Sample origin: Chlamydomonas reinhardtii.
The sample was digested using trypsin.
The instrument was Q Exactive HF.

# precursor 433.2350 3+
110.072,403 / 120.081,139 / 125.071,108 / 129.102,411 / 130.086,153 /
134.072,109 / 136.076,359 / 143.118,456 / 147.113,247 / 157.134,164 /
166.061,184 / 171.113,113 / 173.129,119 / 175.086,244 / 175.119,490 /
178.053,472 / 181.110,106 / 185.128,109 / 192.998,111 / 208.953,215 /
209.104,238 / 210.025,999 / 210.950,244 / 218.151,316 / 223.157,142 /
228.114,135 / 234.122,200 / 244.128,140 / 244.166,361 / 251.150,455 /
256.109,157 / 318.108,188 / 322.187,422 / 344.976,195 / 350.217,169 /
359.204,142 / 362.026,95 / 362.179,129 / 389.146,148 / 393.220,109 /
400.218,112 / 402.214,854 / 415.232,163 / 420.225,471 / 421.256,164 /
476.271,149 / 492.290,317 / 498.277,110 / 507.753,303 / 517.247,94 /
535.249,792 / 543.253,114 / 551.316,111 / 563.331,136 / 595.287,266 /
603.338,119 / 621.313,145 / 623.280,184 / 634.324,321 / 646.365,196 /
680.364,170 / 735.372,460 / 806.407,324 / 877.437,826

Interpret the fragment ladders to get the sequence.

From precursor m/z 433.2350 and charge 3+, the neutral mass comes to 1296.683 Da.

y series, C-terminal residue first, counted from water plus a proton (19.018):
y1 147.113: +128.095 = K
y2 218.151: +71.038 = A
y? 420.225: +202.074 = a gap that may be A + M, or D + S (this step gives no order)
y? 535.249: +115.024 = D
y? 634.324: +99.075 = V
y? 735.372: +101.048 = T
y? 806.407: +71.035 = A
y? 877.437: +71.030 = A
Delta (MH+ - last y): 420.25 = a gap, left open

b ions in order from the N-terminus, measured from a proton (1.007):
b2 171.113: +170.106 = a gap that may be A + V, or G + L/I (this step gives no order)
b4 421.256: +250.143 = a gap that may be H + L/I (this step gives no order)
b5 492.290: +71.034 = A
b6 563.331: +71.041 = A

Reading, N- to C-terminus: [170.106][250.143]AATVD[202.074]AK (unresolved stretches are given as masses).

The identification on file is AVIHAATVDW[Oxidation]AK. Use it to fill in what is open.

AV weighs 170.106, for the gap of 170.106.
IH weighs 250.143, for the gap of 250.143.
W[Oxidation] weighs 202.074, for the gap of 202.074.
Total: 1296.683 Da calculated, 1296.683 Da from the precursor.

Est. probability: 90%
Peak labels:
immonium H 110.072
y1-H2O+ 129.102
y1-NH3+ 130.086
a2+ 143.118
y1+ 147.113
b2+ 171.113
y2+ 218.151
internal AAT 244.128
internal IHA 322.187
internal VIH 350.217
internal DW[Oxidation]A 389.146
y3-H2O+ 402.214
y3+ 420.225
b4+ 421.256
b5+ 492.290
y9++ 507.753
y4-H2O+ 517.247
y4+ 535.249
b6+ 563.331
y5+ 634.324
b7-H2O+ 646.365
y6+ 735.372
y7+ 806.407
y8+ 877.437